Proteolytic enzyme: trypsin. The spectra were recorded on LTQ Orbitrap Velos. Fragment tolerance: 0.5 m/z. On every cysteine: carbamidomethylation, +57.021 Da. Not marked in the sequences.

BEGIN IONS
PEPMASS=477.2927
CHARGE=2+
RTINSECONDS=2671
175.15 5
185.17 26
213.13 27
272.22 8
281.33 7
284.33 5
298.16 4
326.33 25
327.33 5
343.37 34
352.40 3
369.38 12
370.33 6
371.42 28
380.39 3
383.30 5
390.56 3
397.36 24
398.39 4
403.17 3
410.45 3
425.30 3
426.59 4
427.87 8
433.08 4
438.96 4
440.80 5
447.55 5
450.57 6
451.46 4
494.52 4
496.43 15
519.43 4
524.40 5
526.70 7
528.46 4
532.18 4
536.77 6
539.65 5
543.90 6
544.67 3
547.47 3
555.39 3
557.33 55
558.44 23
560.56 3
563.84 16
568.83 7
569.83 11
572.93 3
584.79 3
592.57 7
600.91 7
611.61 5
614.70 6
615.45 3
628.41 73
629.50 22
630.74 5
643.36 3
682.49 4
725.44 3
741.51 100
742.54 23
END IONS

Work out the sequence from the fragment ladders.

Charge 2+ and m/z 477.2927 put the neutral mass of the precursor at 952.571 Da.

y ions read from the C-terminal end; the starting point is water plus a proton (19.018):
y1 175.15: +156.13 = R
y2 272.22: +97.07 = P
y3 343.37: +71.15 = A
y5 557.33: +213.96 = possibly D + V, or L/I + T (order not shown)
y6 628.41: +71.08 = A
y7 741.51: +113.10 = L/I
Step from the last y ion to MH+: 212.07 = possibly D + P, or L/I + V (order not shown)

The b ions, taken from the N-terminus, build up from a proton (1.007):
b2 213.13: +212.12 = possibly D + P, or L/I + V (order not shown)
b3 326.33: +113.20 = L/I
b4 397.36: +71.03 = A
b5 496.43: +99.07 = V
b ion 682.49: +186.06 = possibly W, or A + D, or E + G, or S + V (order not shown)
Final b -> MH+ less water: 253.08 = possibly P + R (order not shown)

From b 496.43, y 343.37 and the neutral mass: 114.79 = D

Sequence with mass gaps: [gap 212.12]LAVDAPR. Leu and Ile weigh the same, so both are written L.

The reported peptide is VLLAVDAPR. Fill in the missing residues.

VL weighs 212.152, for the gap of 212.12.
Total: 952.571 Da calculated, 952.571 Da from the precursor.

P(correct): 99%
What each peak is: 175.15 -> y1; 185.17 -> a2; 213.13 -> b2; 272.22 -> y2; 326.33 -> b3; 343.37 -> y3; 369.38 -> a4; 371.42 -> y7 2+; 397.36 -> b4; 398.39 -> b4 iso1; 427.87 -> y8 2+; 496.43 -> b5; 557.33 -> y5; 558.44 -> y5 iso1; 628.41 -> y6; 629.50 -> y6 iso1; 682.49 -> b7; 741.51 -> y7; 742.54 -> y7 iso1